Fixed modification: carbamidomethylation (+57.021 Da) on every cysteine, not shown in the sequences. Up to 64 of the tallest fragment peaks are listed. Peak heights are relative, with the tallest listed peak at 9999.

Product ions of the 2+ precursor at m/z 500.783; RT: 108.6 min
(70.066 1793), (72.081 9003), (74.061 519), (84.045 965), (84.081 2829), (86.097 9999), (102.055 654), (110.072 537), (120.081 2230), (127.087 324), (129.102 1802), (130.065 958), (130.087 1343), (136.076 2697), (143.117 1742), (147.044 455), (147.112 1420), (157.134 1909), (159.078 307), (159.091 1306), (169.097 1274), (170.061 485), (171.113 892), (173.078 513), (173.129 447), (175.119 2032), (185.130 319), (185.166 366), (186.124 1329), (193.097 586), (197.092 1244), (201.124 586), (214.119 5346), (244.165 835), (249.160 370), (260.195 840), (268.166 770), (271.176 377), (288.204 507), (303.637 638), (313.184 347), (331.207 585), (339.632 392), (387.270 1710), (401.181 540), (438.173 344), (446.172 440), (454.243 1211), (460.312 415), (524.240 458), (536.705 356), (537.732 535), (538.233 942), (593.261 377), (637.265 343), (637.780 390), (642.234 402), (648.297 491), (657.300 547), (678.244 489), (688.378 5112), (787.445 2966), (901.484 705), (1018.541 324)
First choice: VNVWDVLR (0.99)
Formula: C46H73N13O12
Matched intensity: 51%
Cleavages seen: 6 of 7
Protein: Sporulation-specific protease (BATR1942_18825, A0ABM5M3F6)
Protein positions: 256-263
Species: Bacillus atrophaeus
Observed mass: 999.551 Da
Residues whose order the peaks leave open: W4-D5
Assignments: immonium V (72.081), immonium L/I (86.097), immonium W (159.091), y1 (175.119), a2 (186.124), b2-NH3 (197.092), b2 (214.119), y2-NH3 (271.176), y2 (288.204), b3 (313.184), y3 (387.270), internal VWD (401.181), y5 (688.378), y6 (787.445), y7 (901.484)

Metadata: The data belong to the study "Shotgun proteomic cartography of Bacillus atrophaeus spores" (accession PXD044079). The sample derives from Bacillus atrophaeus ATCC 9372. Sample conditions: strain: ATCC 9372; material: spores; extract: SDS-PAGE single band, trypsin digest. The protein sample was treated with trypsin for digestion. MS instrument: Q Exactive HF.